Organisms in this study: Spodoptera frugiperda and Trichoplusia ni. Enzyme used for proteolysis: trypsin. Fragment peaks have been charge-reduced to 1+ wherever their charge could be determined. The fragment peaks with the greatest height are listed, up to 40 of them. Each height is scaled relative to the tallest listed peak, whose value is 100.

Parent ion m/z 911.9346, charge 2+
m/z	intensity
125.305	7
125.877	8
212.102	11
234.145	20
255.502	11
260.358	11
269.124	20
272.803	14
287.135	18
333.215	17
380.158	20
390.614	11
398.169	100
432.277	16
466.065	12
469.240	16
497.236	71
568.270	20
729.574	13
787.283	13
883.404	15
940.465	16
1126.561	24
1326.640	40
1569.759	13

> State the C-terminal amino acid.
Lysine, symbol K.

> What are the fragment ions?
234.145 y2 +SK
333.215 y3 +V
432.277 y4 +V
940.465 y9
1126.561 y10 +W
1326.640 y12 +AE
398.169 b4
497.236 b5 +V
568.270 b6 +A
883.404 b8 +EW
380.158 b4-H2O
469.240 a5
269.124 int(GTQ-H2O)
287.135 int(GTQ)

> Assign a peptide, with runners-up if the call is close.
(-17.03)-QGTQVAEWGNSSYVVSK
Probability correct: 99%
Alternatives: none found

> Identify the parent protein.
carbonyl reductase (NADPH) (LOC113497934, A0A7E5VZM8, Trichoplusia ni), residues 178 to 194.

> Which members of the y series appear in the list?
y2, y3, y4, y9, y10 and y12.